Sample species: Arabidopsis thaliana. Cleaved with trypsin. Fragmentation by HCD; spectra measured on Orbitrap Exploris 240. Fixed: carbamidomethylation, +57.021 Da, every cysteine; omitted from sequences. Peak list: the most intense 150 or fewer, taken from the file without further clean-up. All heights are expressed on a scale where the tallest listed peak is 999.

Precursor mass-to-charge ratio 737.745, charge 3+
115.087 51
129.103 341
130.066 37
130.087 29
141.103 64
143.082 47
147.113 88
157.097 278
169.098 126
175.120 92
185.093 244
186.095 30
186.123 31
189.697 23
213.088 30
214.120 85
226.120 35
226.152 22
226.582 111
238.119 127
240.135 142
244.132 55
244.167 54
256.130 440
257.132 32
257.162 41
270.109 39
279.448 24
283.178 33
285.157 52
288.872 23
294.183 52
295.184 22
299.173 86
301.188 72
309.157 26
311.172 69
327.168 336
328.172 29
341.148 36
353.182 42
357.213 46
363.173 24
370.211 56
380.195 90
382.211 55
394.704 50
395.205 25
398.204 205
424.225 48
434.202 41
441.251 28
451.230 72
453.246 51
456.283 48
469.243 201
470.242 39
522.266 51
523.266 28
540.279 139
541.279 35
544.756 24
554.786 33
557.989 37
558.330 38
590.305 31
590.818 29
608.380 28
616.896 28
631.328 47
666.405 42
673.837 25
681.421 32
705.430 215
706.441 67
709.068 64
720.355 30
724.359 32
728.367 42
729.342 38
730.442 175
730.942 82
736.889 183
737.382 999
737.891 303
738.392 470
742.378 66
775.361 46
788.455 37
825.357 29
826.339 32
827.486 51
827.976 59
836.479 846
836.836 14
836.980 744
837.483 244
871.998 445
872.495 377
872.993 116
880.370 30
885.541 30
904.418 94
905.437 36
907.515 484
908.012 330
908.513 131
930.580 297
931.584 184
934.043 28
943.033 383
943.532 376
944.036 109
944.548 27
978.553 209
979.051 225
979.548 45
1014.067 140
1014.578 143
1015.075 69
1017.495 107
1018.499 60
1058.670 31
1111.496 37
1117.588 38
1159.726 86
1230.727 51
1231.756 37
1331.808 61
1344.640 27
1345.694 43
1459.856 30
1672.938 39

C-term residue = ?
The residue is lysine (K).

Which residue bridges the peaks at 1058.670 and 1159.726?
Delta = 101.056; match: threonine (T) (residue mass 101.048).

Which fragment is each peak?
115.087: AA-CO internal; 129.103: y1-H2O+; 130.087: y1-NH3+; 141.103: PA-CO internal; 143.082: AA internal; 147.113: y1+; 157.097: a2+; 169.098: PA internal; 185.093: b2+; 186.095: b2+ isotope; 213.088: PD internal; 214.120: AAA internal; 226.120: ATA-H2O internal; 238.119: b3-H2O+; 240.135: PAA internal; 244.132: ATA internal; 244.167: y2+; 256.130: b3+; 257.132: b3+ isotope; 270.109: PDG internal; 283.178: y3-H2O+; 285.157: AAAA internal; 299.173: a4+; 301.188: y3+; 309.157: b4-H2O+; 311.172: PAAA internal; 327.168: b4+; 328.172: b4+ isotope; 341.148: APDG internal; 370.211: a5+; 380.195: b5-H2O+; 382.211: PAAAA internal; 398.204: b5+; 451.230: b6-H2O+; 453.246: PAAAAA internal; 469.243: b6+; 470.242: b6+ isotope; 522.266: b7-H2O+; 523.266: b7-H2O+ isotope; 540.279: b7+; 541.279: b7+ isotope; 608.380: y6+; 666.405: y13++; 705.430: y7+; 730.442: y15++; 730.942: y15++ isotope; 836.479: y17++; 836.980: y17++ isotope; 837.483: y17++ 2nd isotope; 871.998: y18++; 872.495: y18++ isotope; 872.993: y18++ 2nd isotope; 907.515: y19++; 908.012: y19++ isotope; 908.513: y19++ 2nd isotope; 930.580: y9+; 931.584: y9+ isotope; 943.033: y20++; 943.532: y20++ isotope; 944.036: y20++ 2nd isotope; 978.553: y21++; 979.051: y21++ isotope; 979.548: y21++ 2nd isotope; 1014.067: y22++; 1058.670: y10+; 1159.726: y11+; 1331.808: y13+; 1459.856: y15+

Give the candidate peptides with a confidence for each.
1. SPAAAAAPDGATATKPKPPPIGPK (very strong, 99%)

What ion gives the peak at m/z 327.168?
The peak at m/z 327.168 is b4+: the first 4 residues (SPAA), charge 1+.